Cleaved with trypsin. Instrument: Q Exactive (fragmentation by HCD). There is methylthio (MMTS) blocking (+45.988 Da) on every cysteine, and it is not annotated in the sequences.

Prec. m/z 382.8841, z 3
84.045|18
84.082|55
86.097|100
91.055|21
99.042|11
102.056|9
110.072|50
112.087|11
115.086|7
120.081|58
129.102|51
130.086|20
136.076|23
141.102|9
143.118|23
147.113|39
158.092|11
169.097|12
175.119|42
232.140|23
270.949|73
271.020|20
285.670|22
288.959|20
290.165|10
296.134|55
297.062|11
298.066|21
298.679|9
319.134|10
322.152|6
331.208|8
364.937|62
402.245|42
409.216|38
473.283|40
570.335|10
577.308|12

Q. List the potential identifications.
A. SAHLPAPAAVGR
Chance of being right: 99%
Also possible: none in contention

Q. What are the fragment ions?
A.
86.097,imm L/I
110.072,imm H
112.087,imm R-17
141.102,int PA-28
158.092,y1-17
169.097,int PA
175.119,y1
232.140,y2
285.670,y6^2
296.134,b3
331.208,y3
402.245,y4
409.216,b4
473.283,y5
570.335,y6
577.308,b6